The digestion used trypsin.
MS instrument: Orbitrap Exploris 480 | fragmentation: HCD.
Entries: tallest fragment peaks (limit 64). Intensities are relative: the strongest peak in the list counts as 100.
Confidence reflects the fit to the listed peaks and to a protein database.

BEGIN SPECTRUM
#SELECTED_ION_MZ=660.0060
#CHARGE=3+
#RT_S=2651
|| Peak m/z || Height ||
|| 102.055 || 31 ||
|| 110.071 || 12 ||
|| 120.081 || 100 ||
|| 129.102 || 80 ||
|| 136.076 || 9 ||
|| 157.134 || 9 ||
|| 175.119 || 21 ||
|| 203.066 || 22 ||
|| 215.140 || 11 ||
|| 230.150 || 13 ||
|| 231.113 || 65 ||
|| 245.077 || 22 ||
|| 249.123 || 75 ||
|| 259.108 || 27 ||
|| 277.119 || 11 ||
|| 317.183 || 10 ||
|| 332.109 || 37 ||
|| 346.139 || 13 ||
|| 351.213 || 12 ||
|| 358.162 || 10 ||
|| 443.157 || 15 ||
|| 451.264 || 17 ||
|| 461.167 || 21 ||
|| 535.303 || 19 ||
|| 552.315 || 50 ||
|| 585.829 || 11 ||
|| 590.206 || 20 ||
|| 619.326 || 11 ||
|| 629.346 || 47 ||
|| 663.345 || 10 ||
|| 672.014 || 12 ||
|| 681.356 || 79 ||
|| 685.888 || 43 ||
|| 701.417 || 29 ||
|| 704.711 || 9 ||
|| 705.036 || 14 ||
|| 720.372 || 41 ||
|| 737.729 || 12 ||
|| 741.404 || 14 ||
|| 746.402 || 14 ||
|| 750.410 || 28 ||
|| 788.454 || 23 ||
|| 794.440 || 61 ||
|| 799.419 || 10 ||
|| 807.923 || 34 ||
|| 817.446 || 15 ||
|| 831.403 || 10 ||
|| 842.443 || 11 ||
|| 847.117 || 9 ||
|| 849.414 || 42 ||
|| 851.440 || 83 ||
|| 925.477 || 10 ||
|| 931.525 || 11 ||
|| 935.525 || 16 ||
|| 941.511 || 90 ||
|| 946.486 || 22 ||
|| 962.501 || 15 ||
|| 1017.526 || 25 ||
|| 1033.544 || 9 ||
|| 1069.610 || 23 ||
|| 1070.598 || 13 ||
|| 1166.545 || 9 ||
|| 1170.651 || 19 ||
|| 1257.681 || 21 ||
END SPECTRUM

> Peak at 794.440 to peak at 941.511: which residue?
The observed gap, 147.071, agrees with the residue mass of phenylalanine (F), 147.068.

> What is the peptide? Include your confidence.
EFSDELSTKFLETYLR
Assignment confidence: 90%

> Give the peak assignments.
175.119 y1
451.264 y3
552.315 y4
681.356 y5
794.440 y6
941.511 y7
1069.610 y8
535.303 y8^2+
1170.651 y9
585.829 y9^2+
1257.681 y10
629.346 y10^2+
685.888 y11^2+
750.410 y12^2+
807.923 y13^2+
851.440 y14^2+
277.119 b2
663.345 y5-18
741.404 y12-18^2+
259.108 b2-18
346.139 b3-18
461.167 b4-18
590.206 b5-18
1166.545 b10-18
102.055 a1
249.123 a2
203.066 internal-SD
230.150 internal-TK
245.077 internal-DE
317.183 internal-STK
332.109 internal-SDE
358.162 internal-DEL
120.081 immonium F
136.076 immonium Y
Likely interfering peptide: LDFNKVLTLFSPISKEK, 3+, precursor 660.38. Ions: y6 701.417, y7 788.454, b8 931.525, y8 935.525